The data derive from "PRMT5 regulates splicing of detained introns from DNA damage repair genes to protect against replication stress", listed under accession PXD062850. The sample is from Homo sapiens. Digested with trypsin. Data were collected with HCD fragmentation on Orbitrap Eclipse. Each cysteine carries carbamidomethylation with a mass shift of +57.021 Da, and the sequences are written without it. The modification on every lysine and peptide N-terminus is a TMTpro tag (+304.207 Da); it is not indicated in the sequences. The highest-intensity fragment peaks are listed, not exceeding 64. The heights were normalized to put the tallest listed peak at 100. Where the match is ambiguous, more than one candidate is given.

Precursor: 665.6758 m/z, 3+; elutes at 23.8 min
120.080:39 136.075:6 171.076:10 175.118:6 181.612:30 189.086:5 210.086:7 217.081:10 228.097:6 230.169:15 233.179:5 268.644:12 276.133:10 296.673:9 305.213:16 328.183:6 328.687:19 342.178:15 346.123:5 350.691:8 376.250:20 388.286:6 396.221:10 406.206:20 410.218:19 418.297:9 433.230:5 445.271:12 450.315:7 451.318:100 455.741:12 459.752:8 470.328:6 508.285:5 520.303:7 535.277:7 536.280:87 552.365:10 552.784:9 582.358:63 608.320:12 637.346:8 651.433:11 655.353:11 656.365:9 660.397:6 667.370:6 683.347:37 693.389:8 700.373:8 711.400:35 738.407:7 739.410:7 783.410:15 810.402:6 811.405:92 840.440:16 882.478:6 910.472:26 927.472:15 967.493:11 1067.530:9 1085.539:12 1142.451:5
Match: ACFQVGTSEEMK
ID confidence: confident
Other candidates: -
Formula: C73[13C]14H141N17[15N]4O27S2 | Calculated mass: 1994.0098 Da | Share of listed intensity explained: 64% | Cleavages seen: 11 of 11 | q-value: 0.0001 | Protein's organism: Homo sapiens | Residues the ladder does not order: none
Peak identities:
ion	m/z
immonium F	120.080
internal TS-H2O	171.076
internal TS	189.086
internal SE	217.081
internal FQ	276.133
tag ion	305.213
internal SEE	346.123
b1	376.250
y1	451.318
a2	508.285
b2	536.280
y2	582.358
a3	655.353
b3	683.347
y3-H2O	693.389
y3	711.400
a4	783.410
b4	811.405
y4	840.440
a5	882.478
b5	910.472
y5	927.472
b6	967.493
y7-H2O	1067.530
y7	1085.539